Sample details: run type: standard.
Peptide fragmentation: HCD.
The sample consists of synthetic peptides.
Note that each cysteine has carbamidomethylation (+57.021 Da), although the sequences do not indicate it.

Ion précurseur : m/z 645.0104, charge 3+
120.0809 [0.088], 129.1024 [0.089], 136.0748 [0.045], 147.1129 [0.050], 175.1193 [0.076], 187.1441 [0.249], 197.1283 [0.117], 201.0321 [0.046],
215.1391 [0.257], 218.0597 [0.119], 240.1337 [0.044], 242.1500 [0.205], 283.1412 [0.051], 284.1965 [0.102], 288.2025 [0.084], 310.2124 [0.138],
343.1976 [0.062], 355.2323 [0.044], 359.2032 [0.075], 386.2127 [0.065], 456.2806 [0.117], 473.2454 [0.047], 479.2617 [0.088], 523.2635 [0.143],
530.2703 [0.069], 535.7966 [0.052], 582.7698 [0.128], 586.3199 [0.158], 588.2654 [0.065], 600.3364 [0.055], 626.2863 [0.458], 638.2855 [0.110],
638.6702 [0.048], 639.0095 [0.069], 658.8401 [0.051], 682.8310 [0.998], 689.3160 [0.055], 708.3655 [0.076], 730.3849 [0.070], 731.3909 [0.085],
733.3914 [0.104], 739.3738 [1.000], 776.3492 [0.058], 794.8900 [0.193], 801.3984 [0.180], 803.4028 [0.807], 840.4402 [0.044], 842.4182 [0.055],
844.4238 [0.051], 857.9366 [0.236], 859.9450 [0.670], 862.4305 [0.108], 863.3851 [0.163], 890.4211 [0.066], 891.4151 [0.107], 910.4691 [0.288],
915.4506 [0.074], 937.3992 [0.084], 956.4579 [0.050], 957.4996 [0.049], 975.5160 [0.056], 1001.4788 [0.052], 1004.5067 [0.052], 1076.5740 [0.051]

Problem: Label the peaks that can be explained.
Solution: 175.1193 is y1 | 523.2635 is y4 | 638.2855 is y5 | 937.3992 is y8 | 582.7698 is y10^2 | 626.2863 is y11^2 | 682.8310 is y12^2 | 739.3738 is y13^2 | 803.4028 is y14^2 | 859.9450 is y15^2 | 910.4691 is y16^2 | 215.1391 is b2 | 456.2806 is b4 | 794.8900 is y14-NH3^2 | 197.1283 is b2-H2O | 310.2124 is b3-H2O | 187.1441 is a2 | 639.0095 is precursor-H2O^3 | 242.1500 is internal-LQ | 343.1976 is internal-TLQ | 355.2323 is internal-LQI | 136.0748 is imm(Y)

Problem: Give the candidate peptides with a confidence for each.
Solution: LTLQILSARPSDDGQYR
ID confidence: confident
Probable second peptide in the scan: PPKHDAPLTIEFPNLDK (3+, m/z 644.68): 147.1129 is y1 | 586.3199 is y5 | 733.3914 is y6 | 862.4305 is y7 | 975.5160 is y8